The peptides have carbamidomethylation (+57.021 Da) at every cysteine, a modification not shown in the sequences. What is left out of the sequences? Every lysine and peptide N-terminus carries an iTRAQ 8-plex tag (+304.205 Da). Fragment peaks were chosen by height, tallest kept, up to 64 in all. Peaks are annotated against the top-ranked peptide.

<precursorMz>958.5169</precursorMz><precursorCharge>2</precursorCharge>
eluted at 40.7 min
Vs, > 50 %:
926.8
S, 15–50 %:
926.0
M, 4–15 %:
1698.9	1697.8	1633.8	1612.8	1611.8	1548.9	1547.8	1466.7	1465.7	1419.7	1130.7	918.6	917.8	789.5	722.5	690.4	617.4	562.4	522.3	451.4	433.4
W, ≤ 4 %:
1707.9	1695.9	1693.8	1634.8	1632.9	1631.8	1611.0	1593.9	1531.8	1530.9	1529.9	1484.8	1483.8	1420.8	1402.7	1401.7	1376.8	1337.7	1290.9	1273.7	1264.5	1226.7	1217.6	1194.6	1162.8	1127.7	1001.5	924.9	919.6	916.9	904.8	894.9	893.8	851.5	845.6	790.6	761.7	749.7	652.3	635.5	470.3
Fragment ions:
918.6: b5
690.4: b3
451.4: y1
789.5: b4
522.3: y2
722.5: y4
1466.7: y10-17
562.4: b2
1465.7: b10
1376.8: b9-18
1483.8: y10
851.5: y5
1226.7: y8
1484.8: y10 M+1
635.5: y3
1337.7: y9-17
790.6: b4 M+1
1127.7: y7
1194.6: b7
919.6: b5 M+1
Candidates, best first:
  QEQVEM[Oxidation]ESLAK (prob. 99%)
Molecular formula: C67[13C]14H138N20[15N]2O28S | Calculated mass: 1915.0182 Da | Bonds covered: 10 of 10 | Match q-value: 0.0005 | Measured neutral mass: 1915.019 Da | Order not fixed by the main ion series: none

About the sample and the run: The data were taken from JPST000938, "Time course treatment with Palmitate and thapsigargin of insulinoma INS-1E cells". Sample: Rattus rattus. Recorded for this sample: material: INS-1E insulinoma cells; strain: INS-1E. The sample was digested using trypsin. Mass spectrometer: LTQ Orbitrap Velos. Fragmentation method: CID. Fragments were measured at unit resolution, so match them within 0.5 m/z.